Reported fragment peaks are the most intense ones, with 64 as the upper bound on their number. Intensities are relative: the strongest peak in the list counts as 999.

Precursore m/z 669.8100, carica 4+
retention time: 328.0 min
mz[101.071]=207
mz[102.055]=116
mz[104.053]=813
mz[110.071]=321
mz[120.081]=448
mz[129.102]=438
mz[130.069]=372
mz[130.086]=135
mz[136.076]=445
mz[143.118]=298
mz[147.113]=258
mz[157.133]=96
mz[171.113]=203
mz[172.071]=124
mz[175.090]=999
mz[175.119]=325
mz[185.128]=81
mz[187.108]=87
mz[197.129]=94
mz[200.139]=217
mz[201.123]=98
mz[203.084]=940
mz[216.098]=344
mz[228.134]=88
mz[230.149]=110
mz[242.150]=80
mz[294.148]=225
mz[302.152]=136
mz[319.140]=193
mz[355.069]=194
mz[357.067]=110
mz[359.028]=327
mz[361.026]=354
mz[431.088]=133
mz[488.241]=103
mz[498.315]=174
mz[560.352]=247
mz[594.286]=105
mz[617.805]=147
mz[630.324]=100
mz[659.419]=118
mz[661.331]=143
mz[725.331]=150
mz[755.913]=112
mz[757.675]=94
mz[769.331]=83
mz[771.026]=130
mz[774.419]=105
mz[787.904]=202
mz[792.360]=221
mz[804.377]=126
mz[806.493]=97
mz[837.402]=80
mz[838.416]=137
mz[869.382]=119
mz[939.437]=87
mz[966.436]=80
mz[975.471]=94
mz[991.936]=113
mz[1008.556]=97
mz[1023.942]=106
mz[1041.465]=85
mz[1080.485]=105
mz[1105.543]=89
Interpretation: MAVSQIDGHMSGQMVEHLMNSVM(+15.99)K (almost certain)
Elemental formula: C109H182N32O36S5
Bonds covered: 12 of 23
Protein match: A-kinase anchor protein 3 (AKAP3, O75969)
Position in protein: 656-679
Organism: Homo sapiens
Observed mass: 2675.211 Da
Order taken from the database: M1-A2, S4-Q5, G8-H9, M10-E16, N20-V22
Annotated peaks:
imm Q	101.07
imm E	102.06
imm M	104.05
imm H	110.07
y1-H2O	129.10
y1-NH3	130.09
int. AV-CO	143.12
y1	147.11
int. AV	171.11
a2	175.09
int. VS	187.11
b2	203.08
int. SQ	216.10
y2-CH4SO	230.15
int. QI	242.15
y2	294.15
b3	302.15
y8^2	488.24
y5	594.29
b6	630.32
y6-CH4SO	661.33
y6	725.33
y7-CH4SO	774.42
y21^3	792.36
y7	838.42
y15^2	869.38
b9	939.44
y17^2	966.44
y8	975.47
y18^2	1023.94
y19^2	1080.49

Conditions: The sample was prepared from Homo sapiens. Recorded for this sample: material: ejaculated spermatozoa. For digestion, trypsin was used. Dissociation method: HCD.